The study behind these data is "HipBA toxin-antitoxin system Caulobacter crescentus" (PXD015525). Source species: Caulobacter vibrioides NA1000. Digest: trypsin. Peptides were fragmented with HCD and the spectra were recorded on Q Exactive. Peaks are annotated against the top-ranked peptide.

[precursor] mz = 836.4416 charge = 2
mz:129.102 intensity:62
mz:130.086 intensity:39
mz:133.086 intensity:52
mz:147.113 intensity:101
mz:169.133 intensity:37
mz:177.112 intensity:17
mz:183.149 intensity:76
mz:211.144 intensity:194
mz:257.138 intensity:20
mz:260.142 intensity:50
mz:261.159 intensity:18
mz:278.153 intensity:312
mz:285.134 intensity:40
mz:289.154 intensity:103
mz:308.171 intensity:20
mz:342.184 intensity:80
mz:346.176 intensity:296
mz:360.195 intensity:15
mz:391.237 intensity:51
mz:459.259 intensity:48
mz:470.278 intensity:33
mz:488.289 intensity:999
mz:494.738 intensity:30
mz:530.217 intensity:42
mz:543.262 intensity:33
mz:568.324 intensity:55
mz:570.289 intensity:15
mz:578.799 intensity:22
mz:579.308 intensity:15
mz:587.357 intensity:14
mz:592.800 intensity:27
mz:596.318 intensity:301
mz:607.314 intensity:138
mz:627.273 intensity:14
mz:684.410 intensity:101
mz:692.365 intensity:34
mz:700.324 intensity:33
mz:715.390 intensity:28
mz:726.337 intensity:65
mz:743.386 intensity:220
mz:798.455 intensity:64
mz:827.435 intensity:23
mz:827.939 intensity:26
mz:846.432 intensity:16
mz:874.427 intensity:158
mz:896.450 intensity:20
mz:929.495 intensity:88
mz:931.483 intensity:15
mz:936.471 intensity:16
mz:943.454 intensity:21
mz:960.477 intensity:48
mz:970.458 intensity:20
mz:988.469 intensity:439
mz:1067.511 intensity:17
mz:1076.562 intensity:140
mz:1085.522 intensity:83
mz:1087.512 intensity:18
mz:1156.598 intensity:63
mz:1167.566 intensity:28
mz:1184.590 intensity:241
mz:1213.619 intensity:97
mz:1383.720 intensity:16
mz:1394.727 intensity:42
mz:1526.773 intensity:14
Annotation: 147.113 is y(1); 278.153 is y(2); 391.237 is y(3); 488.289 is y(4); 587.357 is y(5); 684.410 is y(6); 798.455 is y(7); 929.495 is y(8); 1076.562 is y(9); 1213.619 is y(10); 607.314 is y(10)++; 1383.720 is y(12); 692.365 is y(12)++; 289.154 is b(2); 346.176 is b(3); 459.259 is b(4); 596.318 is b(5); 743.386 is b(6); 874.427 is b(7); 988.469 is b(8); 494.738 is b(8)++; 1085.522 is b(9); 543.262 is b(9)++; 1184.590 is b(10); 592.800 is b(10)++; 1394.727 is b(12); 129.102 is y(1)-H2O; 130.086 is y(1)-NH3; 260.142 is y(2)-H2O; 470.278 is y(4)-H2O; 970.458 is b(8)-H2O; 1067.511 is b(9)-H2O; 1167.566 is b(10)-NH3; 261.159 is a(2); 568.324 is a(5); 715.390 is a(6); 846.432 is a(7); 960.477 is a(8); 1156.598 is a(10); 827.435 is prec-H2O++; 183.149 is internal PL-CO; 211.144 is internal PL; 257.138 is internal HF-CO; 285.134 is internal HF; 308.171 is internal GLH; 342.184 is internal PLM; 530.217 is internal HFMN; 827.939 is prec-H2O++ isotope
Match: (fo)-FIGLHFMNPVPLMK (prob. 0.85)
Precursor mass error: +0.6 ppm
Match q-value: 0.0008
Species: Caulobacter vibrioides
Observed mass: 1670.869 Da